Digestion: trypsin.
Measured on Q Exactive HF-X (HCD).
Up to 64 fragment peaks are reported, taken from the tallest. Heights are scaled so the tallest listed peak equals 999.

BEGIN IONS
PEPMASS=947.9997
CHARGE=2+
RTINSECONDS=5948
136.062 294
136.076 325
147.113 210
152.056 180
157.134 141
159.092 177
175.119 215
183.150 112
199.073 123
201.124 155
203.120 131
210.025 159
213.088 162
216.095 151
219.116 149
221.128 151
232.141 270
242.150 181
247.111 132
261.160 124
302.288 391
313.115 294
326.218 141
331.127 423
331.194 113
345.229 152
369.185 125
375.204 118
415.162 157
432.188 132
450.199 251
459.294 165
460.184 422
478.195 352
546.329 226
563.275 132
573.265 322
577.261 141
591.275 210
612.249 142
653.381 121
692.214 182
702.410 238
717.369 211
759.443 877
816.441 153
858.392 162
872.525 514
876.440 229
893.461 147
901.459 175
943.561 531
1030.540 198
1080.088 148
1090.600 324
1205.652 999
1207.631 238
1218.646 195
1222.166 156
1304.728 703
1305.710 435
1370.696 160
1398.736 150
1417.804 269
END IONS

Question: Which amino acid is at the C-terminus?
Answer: Lysine [K].

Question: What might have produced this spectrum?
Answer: ESNFLVDFALGGVSGAIAK
Probability: 0.99

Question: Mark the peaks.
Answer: y1 at 147.113 | b2-H2O at 199.073 | y2-NH3 at 201.124 | int. ALG at 242.150 | int. FL at 261.160 | b3-H2O at 313.115 | b3 at 331.127 | int. NFL at 375.204 | a4 at 450.199 | y5 at 459.294 | b4-H2O at 460.184 | b4 at 478.195 | y6 at 546.329 | b5-H2O at 573.265 | b5 at 591.275 | y8 at 702.410 | y9 at 759.443 | y10 at 872.525 | y11 at 943.561 | y13 at 1205.652 | y14 at 1304.728 | y15 at 1417.804

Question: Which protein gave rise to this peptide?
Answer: ADP/ATP translocase (Esi_0211_0009, D7FR66), residues 6 to 24.

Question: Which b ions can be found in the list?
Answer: b3, b4 and b5.